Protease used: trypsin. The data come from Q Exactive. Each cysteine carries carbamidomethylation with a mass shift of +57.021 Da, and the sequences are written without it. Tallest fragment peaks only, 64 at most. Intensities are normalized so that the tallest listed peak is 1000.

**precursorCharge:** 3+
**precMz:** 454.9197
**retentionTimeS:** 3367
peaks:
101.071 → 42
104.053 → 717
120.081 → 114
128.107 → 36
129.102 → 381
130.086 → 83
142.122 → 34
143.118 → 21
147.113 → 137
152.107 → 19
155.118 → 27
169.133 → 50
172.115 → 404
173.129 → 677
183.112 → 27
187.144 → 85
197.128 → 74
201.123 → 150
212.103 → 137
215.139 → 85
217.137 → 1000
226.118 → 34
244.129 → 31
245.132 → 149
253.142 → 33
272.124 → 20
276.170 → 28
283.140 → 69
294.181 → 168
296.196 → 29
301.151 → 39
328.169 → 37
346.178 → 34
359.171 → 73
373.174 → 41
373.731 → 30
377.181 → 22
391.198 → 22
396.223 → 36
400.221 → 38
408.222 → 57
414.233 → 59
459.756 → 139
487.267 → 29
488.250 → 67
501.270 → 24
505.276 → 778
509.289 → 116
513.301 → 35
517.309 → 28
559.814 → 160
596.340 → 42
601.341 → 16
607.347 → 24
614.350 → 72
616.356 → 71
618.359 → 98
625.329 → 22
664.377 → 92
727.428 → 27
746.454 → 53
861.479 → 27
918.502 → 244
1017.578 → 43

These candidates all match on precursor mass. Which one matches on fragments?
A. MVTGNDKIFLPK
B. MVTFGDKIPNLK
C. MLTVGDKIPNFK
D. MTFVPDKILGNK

Result: C, MLTVGDKIPNFK.

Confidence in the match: 99%
Ions assigned:
mz,ion
217.137,a2
505.276,y4
104.053,imm(M)
173.129,int(TV-28)
129.102,y1-18
918.502,y8
294.181,y2
559.814,y10^2
201.123,int(TV)
245.132,b2
459.756,y8^2
147.113,y1
212.103,int(PN)
509.289,y9^2
120.081,imm(F)
618.359,y5
215.139,int(LT)
187.144,int(LT-28)
130.086,y1-17
197.128,int(LT-18)
359.171,int(PNF)
616.356,y11^2
488.250,y4-17
414.233,int(GDKI)
408.222,y3
746.454,y6
1017.578,y9
373.174,int(TVGD)
301.151,int(GDK)
400.221,int(VGDK)
328.169,b3-18
346.178,b3
253.142,y4^2
244.129,int(DK)
373.731,y6^2
487.267,y4-18
276.170,y2-18
183.112,int(TV-18)
861.479,y7
607.347,y11-18^2
391.198,y3-17
272.124,int(VGD)